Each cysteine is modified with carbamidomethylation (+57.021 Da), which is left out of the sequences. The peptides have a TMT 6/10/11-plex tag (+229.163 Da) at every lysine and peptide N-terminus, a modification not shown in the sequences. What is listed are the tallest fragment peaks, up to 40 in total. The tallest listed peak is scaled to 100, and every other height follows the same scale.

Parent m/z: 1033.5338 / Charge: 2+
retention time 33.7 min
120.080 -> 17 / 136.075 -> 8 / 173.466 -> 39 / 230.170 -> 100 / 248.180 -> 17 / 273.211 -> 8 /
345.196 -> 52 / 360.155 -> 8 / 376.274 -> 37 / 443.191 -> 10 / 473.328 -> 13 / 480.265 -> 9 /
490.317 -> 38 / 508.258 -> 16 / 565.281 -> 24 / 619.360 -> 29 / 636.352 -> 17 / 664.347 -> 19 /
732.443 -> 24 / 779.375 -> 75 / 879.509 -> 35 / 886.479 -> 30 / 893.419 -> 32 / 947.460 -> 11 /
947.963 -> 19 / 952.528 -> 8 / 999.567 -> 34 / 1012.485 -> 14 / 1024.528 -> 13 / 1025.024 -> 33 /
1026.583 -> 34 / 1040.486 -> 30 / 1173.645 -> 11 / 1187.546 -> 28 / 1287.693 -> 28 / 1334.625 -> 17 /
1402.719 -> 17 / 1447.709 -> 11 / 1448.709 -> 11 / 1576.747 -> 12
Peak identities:
376.274: y1
490.317: y2
619.360: y3
732.443: y4
879.509: y5
1026.583: y6
1173.645: y7
1287.693: y8
1402.719: y9
345.196: b1
508.258: b2
565.281: b3
664.347: b4
779.375: b5
893.419: b6
1040.486: b7
1187.546: b8
1334.625: b9
1447.709: b10
1576.747: b11
480.265: a2
636.352: a4
1012.485: a7
1024.528: precursor-H2O^2+
1025.024: precursor-NH3^2+
120.080: F immonium
136.075: Y immonium
230.170: intact tag
1448.709: b10 M+1
Possible peptides:
  DYGVDNFFFLENK (99%)
Mods: only the fixed ones
Formula: C92[13C]8H142N18[15N]2O27
Precursor mass error: -1.5 ppm
Explained intensity: 80%
Cleavages seen: 12 of 12
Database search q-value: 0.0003
Organism: Chaetomium thermophilum
Neutral mass: 2065.053 Da
Order not fixed by the main ion series: none

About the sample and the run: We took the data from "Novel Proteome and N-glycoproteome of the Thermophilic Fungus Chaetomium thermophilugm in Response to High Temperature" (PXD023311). Species sampled: Thermochaetoides thermophila. Proteins were subjected to digestion with trypsin. Peptides were fragmented with HCD and the spectra were recorded on Q Exactive Plus.